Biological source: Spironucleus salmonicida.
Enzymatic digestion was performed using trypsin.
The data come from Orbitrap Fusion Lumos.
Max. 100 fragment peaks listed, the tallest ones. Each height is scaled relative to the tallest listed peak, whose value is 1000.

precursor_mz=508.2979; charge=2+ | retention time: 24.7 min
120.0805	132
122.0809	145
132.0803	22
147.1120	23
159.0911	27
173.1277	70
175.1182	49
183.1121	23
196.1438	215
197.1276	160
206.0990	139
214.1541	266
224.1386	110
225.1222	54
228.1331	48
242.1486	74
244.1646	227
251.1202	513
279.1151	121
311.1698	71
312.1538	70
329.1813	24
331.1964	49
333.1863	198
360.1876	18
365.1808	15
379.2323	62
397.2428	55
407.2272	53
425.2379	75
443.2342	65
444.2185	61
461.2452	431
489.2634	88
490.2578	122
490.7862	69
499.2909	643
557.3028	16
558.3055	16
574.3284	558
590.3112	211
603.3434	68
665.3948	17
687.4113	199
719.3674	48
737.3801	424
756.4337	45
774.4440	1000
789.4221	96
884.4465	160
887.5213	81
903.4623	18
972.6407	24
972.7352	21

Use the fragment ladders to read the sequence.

The precursor's neutral mass is 1014.581 Da, given m/z 508.2979 and charge 2+.

y ladder, starting at 19.018 for water plus a proton, read from the C-terminus:
y1 175.1182: +156.1004 = R
y3 333.1863: +158.0681 = perhaps A + S, or G + T (order unknown)
y4 461.2452: +128.0589 = Q
y5 574.3284: +113.0832 = L/I
y6 687.4113: +113.0829 = L/I
y7 774.4440: +87.0327 = S
y8 887.5213: +113.0773 = L/I
From the last y ion up to MH+: 128.07 = Q

b ladder (N-terminus first), start = proton (1.007):
b2 242.1486: +241.1413 = perhaps L/I + Q (order unknown)
b3 329.1813: +87.0327 = S

The steps fix QLSLLQ[gap 158.0681]R, where a mass stands for residues that they leave open. Any L could be I.

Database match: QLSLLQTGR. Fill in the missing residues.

Gap 158.0681 -> TG (158.069)
The peptide's calculated mass is 1014.582 Da.

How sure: 0.99
Labelled peaks:
175.1182,y1
214.1541,a2
224.1386,b2-H2O
225.1222,b2-NH3
242.1486,b2
311.1698,b3-H2O
312.1538,b3-NH3
329.1813,b3
333.1863,y3
425.2379,b4-NH3
443.2342,y4-H2O
444.2185,y4-NH3
461.2452,y4
499.2909,precursor-H2O(2+)
557.3028,y5-NH3
574.3284,y5
665.3948,b6-H2O
687.4113,y6
756.4337,y7-H2O
774.4440,y7
887.5213,y8
Another precursor seems to contribute: MFFTASSPK (2+, m/z 508.25): y1 147.1120, y2 244.1646, b2 279.1151, y3 331.1964, y5 489.2634, y6 590.3112, y7 737.3801, y8 884.4465